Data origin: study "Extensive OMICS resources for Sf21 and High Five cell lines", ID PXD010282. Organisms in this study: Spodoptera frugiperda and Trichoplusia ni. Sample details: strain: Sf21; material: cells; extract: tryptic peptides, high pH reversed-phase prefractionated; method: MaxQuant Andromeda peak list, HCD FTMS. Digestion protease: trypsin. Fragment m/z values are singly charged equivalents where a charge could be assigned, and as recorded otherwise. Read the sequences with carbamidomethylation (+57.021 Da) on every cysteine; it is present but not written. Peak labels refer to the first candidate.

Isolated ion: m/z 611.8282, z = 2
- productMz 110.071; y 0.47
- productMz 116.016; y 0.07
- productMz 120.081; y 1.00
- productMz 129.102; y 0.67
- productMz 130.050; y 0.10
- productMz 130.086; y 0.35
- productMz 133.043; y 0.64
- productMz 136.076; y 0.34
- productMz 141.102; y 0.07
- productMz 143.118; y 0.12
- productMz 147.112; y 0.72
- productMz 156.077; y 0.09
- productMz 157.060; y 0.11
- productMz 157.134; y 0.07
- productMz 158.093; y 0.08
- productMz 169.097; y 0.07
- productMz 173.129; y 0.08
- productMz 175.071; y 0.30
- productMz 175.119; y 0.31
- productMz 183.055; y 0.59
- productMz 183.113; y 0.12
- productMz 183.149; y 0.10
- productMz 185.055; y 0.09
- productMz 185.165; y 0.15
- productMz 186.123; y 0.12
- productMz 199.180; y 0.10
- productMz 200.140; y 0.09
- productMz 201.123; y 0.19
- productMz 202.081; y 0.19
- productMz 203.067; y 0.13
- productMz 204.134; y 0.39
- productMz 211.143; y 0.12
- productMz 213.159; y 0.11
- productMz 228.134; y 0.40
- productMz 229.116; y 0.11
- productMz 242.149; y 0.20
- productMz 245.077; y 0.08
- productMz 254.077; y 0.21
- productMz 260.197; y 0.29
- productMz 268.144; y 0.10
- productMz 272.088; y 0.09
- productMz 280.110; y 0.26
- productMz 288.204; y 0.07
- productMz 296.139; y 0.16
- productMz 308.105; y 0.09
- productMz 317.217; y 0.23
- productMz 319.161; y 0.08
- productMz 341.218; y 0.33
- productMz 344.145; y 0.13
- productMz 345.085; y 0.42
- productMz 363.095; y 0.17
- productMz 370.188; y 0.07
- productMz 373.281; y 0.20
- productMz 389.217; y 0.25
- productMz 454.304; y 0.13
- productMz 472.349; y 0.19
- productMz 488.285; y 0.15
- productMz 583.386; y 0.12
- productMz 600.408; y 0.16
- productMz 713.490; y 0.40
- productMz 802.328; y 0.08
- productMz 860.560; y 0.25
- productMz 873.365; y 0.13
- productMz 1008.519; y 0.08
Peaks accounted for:
147.11 y1 +K
260.20 y2 +L
373.28 y3 +L
472.35 y4 +V
600.41 y5 +Q
713.49 y6 +I
860.56 y7 +F
203.07 b2 +DS
363.10 b3 +C
129.10 y1-H2O
130.09 y1-NH3
583.39 y5-NH3
185.06 b2-H2O
345.09 b3-H2O
175.07 a2
341.22 int(IQV)
389.22 int(FIQ)
454.30 int(IQVL)
488.29 int(FIQV)
120.08 immonium F
133.04 immonium C(cam)
Proposed peptide: DSCFIQVLLK
Conf.: 0.99
Other candidates: n/a
Mods: only the fixed ones
Precursor mass error: -0.7 ppm
Bonds covered: 8 of 9
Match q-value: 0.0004
Order taken from the database: D1-S2